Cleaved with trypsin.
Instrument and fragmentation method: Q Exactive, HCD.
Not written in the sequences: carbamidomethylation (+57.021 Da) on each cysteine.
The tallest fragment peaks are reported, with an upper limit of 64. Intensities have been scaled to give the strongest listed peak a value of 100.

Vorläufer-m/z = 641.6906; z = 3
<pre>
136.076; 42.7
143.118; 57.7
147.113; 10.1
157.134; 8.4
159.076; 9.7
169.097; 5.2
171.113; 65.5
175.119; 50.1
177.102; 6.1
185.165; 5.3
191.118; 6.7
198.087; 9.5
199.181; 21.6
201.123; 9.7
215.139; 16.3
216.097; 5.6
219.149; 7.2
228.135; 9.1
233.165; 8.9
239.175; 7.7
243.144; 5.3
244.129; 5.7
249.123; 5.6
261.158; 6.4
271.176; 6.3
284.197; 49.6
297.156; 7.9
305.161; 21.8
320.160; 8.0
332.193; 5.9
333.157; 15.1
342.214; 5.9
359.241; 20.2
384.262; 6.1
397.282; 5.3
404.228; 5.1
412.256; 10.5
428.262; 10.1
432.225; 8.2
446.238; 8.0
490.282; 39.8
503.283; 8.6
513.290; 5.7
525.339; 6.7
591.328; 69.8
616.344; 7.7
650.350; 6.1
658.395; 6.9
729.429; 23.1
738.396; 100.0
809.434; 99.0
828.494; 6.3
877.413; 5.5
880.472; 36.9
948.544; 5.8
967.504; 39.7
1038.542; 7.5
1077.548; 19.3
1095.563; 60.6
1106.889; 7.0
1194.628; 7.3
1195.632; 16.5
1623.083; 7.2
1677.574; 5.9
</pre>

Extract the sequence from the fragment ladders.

At charge 3+, a precursor m/z of 641.6906 gives a neutral mass of 1922.050 Da.

y series, reading in from the C-terminus, initial value water plus a proton (19.018):
y1 175.119: +156.101 = R
y3 359.241: +184.122 = a gap that could be A + L/I
y4 490.282: +131.041 = M
y5 591.328: +101.046 = T
y6 738.396: +147.068 = F
y7 809.434: +71.038 = A
y8 880.472: +71.038 = A
y9 967.504: +87.032 = S
y10 1038.542: +71.038 = A
y11 1095.563: +57.021 = G
y12 1194.628: +99.065 = V
Beyond the last y ion, up to the whole peptide (MH+): 728.43 = residues left unassigned

b series, N-terminal residue first, counted from a proton (1.007):
b2 171.113: +170.106 = a gap that could be A + V, or G + L/I
b3 284.197: +113.084 = L/I
b4 397.282: +113.085 = L/I
b? 525.339: +128.057 = a gap that could be Q, or A + G
b? 729.429: +204.090 = a gap that could be F + G
b? 828.494: +99.065 = V

Sequence with mass gaps: [170.106 Da]LL[128.057 Da][204.090 Da]VGASAAFTM[184.122 Da]R. Read L as L or I.

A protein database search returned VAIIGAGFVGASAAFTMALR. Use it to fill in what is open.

VA accounts for the 170.106 gap (calc. 170.106).
GA accounts for the 128.057 gap (calc. 128.059).
GF accounts for the 204.090 gap (calc. 204.090).
AL accounts for the 184.122 gap (calc. 184.121).
The peptide's calculated mass is 1922.045 Da.

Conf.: 99%
Annotated peaks:
143.118	a2
159.076	internal AS
171.113	b2
175.119	y1
198.087	internal GAS-H2O
216.097	internal GAS
228.135	internal VGA
249.123	internal FT
271.176	y2-NH3
284.197	b3
320.160	internal AFT
333.157	internal GAGF
342.214	y3-NH3
359.241	y3
397.282	b4
432.225	y8-NH3^2
490.282	y4
525.339	b6
591.328	y5
729.429	b8
738.396	y6
809.434	y7
828.494	b9
880.472	y8
967.504	y9
1038.542	y10
1077.548	y11-H2O
1095.563	y11
1194.628	y12